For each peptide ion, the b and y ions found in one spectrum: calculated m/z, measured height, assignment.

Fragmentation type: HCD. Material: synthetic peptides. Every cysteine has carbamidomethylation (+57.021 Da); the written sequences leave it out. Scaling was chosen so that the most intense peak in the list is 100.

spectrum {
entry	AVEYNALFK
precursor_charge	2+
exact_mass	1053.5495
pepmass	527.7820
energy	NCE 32
147.113; 9 = y_1+ / 171.113; 56 = b_2+ / 294.181; 27 = y_2+ / 300.155; 6 = b_3+ / 407.265; 15 = y_3+ / 478.302; 11 = y_4+
592.345; 16 = y_5+ / 755.409; 43 = y_6+ / 884.451; 100 = y_7+ / 983.520; 3 = y_8+
}

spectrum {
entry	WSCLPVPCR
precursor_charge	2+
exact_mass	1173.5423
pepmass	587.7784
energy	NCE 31
175.119; 12 = y_1+ / 274.119; 8 = b_2+ / 314.665; 2 = y_5++ / 335.150; 14 = y_2+ / 432.202; 23 = y_3+ / 434.149; 10 = b_3+
451.223; 3 = y_7++ / 531.271; 3 = y_4+ / 547.233; 2 = b_4+ / 628.324; 100 = y_5+ / 644.286; 4 = b_5+ / 741.408; 12 = y_6+
743.354; 15 = b_6+ / 840.407; 23 = b_7+ / 901.438; 16 = y_7+ / 988.470; 14 = y_8+ / 1000.438; 8 = b_8+
}

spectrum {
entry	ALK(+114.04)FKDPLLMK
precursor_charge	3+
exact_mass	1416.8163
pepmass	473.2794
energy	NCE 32
147.113; 51 = y_1+ / 185.128; 23 = b_2+ / 278.153; 52 = y_2+ / 301.191; 30 = y_5++ / 391.237; 27 = y_3+ / 409.232; 4 = b_6++
422.752; 8 = y_7++ / 427.266; 22 = b_3+ / 496.286; 15 = y_8++ / 504.321; 13 = y_4+ / 574.335; 4 = b_4+ / 601.374; 100 = y_5+
617.355; 56 = y_9++ / 673.897; 21 = y_10++ / 702.430; 4 = b_5+ / 716.401; 22 = y_6+ / 817.457; 9 = b_6+ / 844.496; 26 = y_7+
991.565; 23 = y_8+
}

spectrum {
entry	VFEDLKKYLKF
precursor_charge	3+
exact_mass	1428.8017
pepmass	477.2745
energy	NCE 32
166.086; 13 = y_1+ / 247.144; 10 = b_2+ / 294.181; 24 = y_2+ / 349.715; 1 = y_5++ / 407.265; 4 = y_3+ / 413.763; 4 = y_6++
470.305; 17 = y_7++ / 491.214; 1 = b_4+ / 527.818; 15 = y_8++ / 570.329; 6 = y_4+ / 592.340; 47 = y_9++ / 665.874; 100 = y_10++
698.424; 14 = y_5+ / 826.519; 11 = y_6+ / 939.603; 5 = y_7+ / 1054.630; 10 = y_8+ / 1183.672; 2 = y_9+
}

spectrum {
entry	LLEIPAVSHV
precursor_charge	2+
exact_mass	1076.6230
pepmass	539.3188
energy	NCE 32
227.175; 56 = b_2+ / 255.145; 23 = y_2+ / 305.171; 12 = y_6++ / 342.177; 27 = y_3+ / 356.218; 56 = b_3+ / 361.713; 1 = y_7++
441.246; 9 = y_4+ / 469.302; 2 = b_4+ / 512.283; 5 = y_5+ / 609.336; 100 = y_6+ / 722.420; 17 = y_7+ / 851.462; 24 = y_8+
964.546; 4 = y_9+
}

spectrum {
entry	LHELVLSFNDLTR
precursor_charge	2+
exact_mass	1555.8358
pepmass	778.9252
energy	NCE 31
175.119; 9 = y_1+ / 251.150; 100 = b_2+ / 276.167; 2 = y_2+ / 380.193; 85 = b_3+ / 389.251; 19 = y_3+ / 493.277; 27 = b_4+
504.278; 3 = y_4+ / 592.345; 23 = b_5+ / 618.321; 6 = y_5+ / 705.429; 6 = b_6+ / 722.383; 19 = y_12++ / 765.389; 13 = y_6+
792.461; 2 = b_7+ / 852.421; 46 = y_7+ / 965.505; 71 = y_8+ / 1064.573; 48 = y_9+ / 1177.658; 48 = y_10+ / 1306.700; 77 = y_11+
}

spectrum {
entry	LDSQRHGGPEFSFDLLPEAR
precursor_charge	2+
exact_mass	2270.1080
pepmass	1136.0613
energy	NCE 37
175.119; 59 = y_1+ / 246.156; 84 = y_2+ / 472.251; 58 = y_4+ / 539.257; 9 = b_10++ / 585.336; 11 = y_5+ / 600.310; 21 = b_5+
612.791; 9 = b_11++ / 698.420; 100 = y_6+ / 737.369; 8 = b_6+ / 787.355; 55 = b_14++ / 836.410; 8 = y_15++ / 851.412; 13 = b_8+
1013.487; 9 = b_18++ / 1022.006; 80 = y_18++ / 1047.547; 16 = y_9+ / 1077.507; 10 = b_10+ / 1194.615; 17 = y_10+ / 1323.658; 7 = y_11+
1420.711; 14 = y_12+ / 1477.732; 11 = y_13+ / 1534.754; 32 = y_14+ / 1573.703; 44 = b_14+ / 1671.812; 19 = y_15+
}

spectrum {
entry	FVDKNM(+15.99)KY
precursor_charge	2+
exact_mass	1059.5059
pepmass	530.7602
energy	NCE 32
182.081; 17 = y_1+ / 247.144; 40 = b_2+ / 310.176; 16 = y_2+ / 350.178; 5 = y_5++ / 362.171; 10 = b_3+ / 407.692; 20 = y_6++
440.223; 6 = b_7++ / 457.226; 37 = y_7++ / 490.266; 8 = b_4+ / 571.254; 20 = y_4+ / 604.309; 9 = b_5+ / 699.349; 21 = y_5+
814.376; 100 = y_6+ / 879.439; 4 = b_7+ / 913.445; 19 = y_7+
}

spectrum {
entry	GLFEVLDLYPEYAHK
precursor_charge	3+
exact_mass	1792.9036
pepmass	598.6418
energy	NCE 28
147.113; 4 = y_1+ / 171.113; 22 = b_2+ / 284.172; 8 = y_2+ / 318.181; 12 = b_3+ / 355.209; 5 = y_3+ / 372.687; 40 = y_6++
447.224; 8 = b_4+ / 454.219; 7 = y_7++ / 510.761; 3 = y_8++ / 518.272; 9 = y_4+ / 546.292; 5 = b_5+ / 568.275; 8 = y_9++
624.817; 17 = y_10++ / 647.315; 5 = y_5+ / 659.376; 2 = b_6+ / 674.351; 22 = y_11++ / 738.872; 10 = y_12++ / 744.367; 100 = y_6+
774.403; 5 = b_7+ / 812.406; 16 = y_13++ / 887.487; 4 = b_8+ / 907.431; 23 = y_7+ / 1020.515; 8 = y_8+ / 1135.542; 13 = y_9+
1248.626; 6 = y_10+ / 1347.694; 1 = y_11+
}

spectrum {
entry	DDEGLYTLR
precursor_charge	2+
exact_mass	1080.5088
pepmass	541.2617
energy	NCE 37
175.119; 38 = y_1+ / 231.061; 56 = b_2+ / 276.661; 1 = y_4++ / 288.203; 13 = y_2+ / 360.104; 5 = b_3+ / 389.251; 36 = y_3+
417.125; 10 = b_4+ / 530.209; 1 = b_5+ / 552.314; 91 = y_4+ / 665.398; 24 = y_5+ / 722.420; 100 = y_6+ / 851.462; 33 = y_7+
966.489; 1 = y_8+
}

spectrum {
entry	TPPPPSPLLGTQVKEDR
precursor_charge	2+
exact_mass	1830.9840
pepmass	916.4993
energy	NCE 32
175.119; 15 = y_1+ / 199.108; 24 = b_2+ / 290.146; 5 = y_2+ / 296.160; 16 = b_3+ / 393.213; 2 = b_4+ / 523.285; 2 = y_9++
547.283; 2 = y_4+ / 628.354; 11 = y_11++ / 646.352; 2 = y_5+ / 671.870; 3 = y_12++ / 720.396; 14 = y_13++ / 768.923; 100 = y_14++
817.449; 71 = y_15++ / 865.975; 30 = y_16++ / 875.458; 3 = y_7+ / 932.480; 13 = y_8+ / 1045.564; 5 = y_9+ / 1158.648; 2 = y_10+
1255.700; 20 = y_11+ / 1342.733; 8 = y_12+ / 1439.785; 29 = y_13+ / 1536.838; 28 = y_14+ / 1633.891; 34 = y_15+
}

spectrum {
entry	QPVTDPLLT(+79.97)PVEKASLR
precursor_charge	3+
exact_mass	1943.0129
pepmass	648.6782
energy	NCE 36
175.119; 20 = y_1+ / 226.119; 7 = b_2+ / 325.187; 5 = b_3+ / 375.235; 11 = y_3+ / 446.272; 27 = y_4+ / 450.269; 36 = y_8++
574.367; 30 = y_5+ / 597.318; 6 = y_10++ / 702.387; 18 = y_12++ / 703.410; 58 = y_6+ / 802.478; 29 = y_7+ / 899.531; 100 = y_8+
}